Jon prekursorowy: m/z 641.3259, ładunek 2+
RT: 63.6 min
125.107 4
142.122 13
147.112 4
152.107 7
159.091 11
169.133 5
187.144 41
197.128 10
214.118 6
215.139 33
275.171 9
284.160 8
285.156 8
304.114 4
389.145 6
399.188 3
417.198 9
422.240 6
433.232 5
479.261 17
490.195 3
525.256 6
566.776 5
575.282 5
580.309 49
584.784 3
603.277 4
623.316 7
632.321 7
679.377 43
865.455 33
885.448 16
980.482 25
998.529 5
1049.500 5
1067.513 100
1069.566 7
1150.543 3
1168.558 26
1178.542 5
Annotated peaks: y1 (147.112); W immonium (159.091); a2 (187.144); b2-H2O (197.128); b2 (215.139); y3 (275.171); b3-H2O (284.160); internal TSD (304.114); internal SDW (389.145); b4-H2O (399.188); b4 (417.198); y4 (422.240); y8++ (433.232); y5 (479.261); internal TSDW (490.195); y10-H2O++ (525.256); a5 (575.282); y6 (580.309); y11++ (584.784); b5 (603.277); p-H2O++ (632.321); y7 (679.377); y8 (865.455); y9 (980.482); y10-H2O (1049.500); y10 (1067.513); y11-H2O (1150.543); y11 (1168.558)
Candidate sequences:
- LTSDWVTGFGAK 0.99
Modifications: none | Formula: C59H88N14O18 | Precursor error: -2.2 ppm | Share of listed intensity explained: 85% | Bond coverage: 10 of 11 | Observed mass: 1280.637 Da | Order not shown by the fragments: G10-A11

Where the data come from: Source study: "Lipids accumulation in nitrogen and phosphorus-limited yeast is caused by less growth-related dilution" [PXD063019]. The study covers Yarrowia lipolytica and Rhodotorula toruloides. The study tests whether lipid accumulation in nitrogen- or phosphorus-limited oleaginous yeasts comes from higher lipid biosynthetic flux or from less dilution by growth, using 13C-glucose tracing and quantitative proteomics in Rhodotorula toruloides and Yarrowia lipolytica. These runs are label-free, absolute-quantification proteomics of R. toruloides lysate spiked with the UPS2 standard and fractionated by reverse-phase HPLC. Experimental condition: strain: IFO0880; material: cells; method: label-free data-dependent acquisition, Orbitrap Fusion Lumos. Protease for the digest: trypsin. Fragmentation method: HCD.